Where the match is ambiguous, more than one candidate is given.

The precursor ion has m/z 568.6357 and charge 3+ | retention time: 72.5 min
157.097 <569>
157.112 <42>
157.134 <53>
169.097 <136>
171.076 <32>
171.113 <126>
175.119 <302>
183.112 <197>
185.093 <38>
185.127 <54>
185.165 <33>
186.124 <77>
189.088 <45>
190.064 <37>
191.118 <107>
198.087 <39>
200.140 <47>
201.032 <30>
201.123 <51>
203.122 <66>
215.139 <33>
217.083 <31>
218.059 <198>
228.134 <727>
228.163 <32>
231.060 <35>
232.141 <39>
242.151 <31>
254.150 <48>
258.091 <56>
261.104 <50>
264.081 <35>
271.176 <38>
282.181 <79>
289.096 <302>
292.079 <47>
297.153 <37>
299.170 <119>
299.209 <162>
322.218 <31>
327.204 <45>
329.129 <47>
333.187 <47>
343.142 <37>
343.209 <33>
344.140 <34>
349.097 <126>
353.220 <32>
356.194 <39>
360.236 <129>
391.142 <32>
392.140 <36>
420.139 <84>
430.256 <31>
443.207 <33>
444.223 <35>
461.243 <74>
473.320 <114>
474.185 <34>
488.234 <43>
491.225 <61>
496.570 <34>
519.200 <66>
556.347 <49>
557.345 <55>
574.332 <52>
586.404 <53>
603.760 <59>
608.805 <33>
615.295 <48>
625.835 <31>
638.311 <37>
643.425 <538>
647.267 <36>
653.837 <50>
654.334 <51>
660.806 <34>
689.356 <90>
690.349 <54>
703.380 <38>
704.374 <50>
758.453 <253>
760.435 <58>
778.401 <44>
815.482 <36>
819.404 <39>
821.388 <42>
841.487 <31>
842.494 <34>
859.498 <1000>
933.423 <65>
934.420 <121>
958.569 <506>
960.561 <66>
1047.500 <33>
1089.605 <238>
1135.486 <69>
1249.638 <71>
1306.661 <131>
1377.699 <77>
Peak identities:
ion	m/z
b2	157.097
internal AV	171.113
y1	175.119
internal VT-H2O	183.112
internal TD-CO	189.088
internal GC(cam)-CO	190.064
a3	200.140
internal VT	201.123
internal TD	217.083
internal GC(cam)	218.059
b3	228.134
internal AVA	242.151
internal C(cam)M-CO	264.081
internal AGC(cam)	289.096
internal C(cam)M	292.079
internal GAVA	299.170
a4	299.209
y5 2+	322.218
b4	327.204
y2-NH3	343.209
y2	360.236
internal AGC(cam)M	420.139
y7 2+	430.256
y3	473.320
y4	586.404
b7	615.295
y5	643.425
y11 2+	653.837
y11 2+ isotope	654.334
y12 2+	689.356
y6	758.453
y7-H2O	841.487
y7	859.498
y8	958.569
y9	1089.605
y10	1249.638
y11	1306.661
y12	1377.699
Match: VGAVAGC(cam)MVTDGLIK(cam)R [medium, 75%]
Measured neutral mass: 1702.885 Da

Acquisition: Sample from Cupriavidus metallidurans CH34. The sample: medium: Tris-buffered mineral salt medium with sodium gluconate. Enzyme: trypsin. The peptide ions were fragmented by HCD; the mass spectrometer was Orbitrap Exploris 480.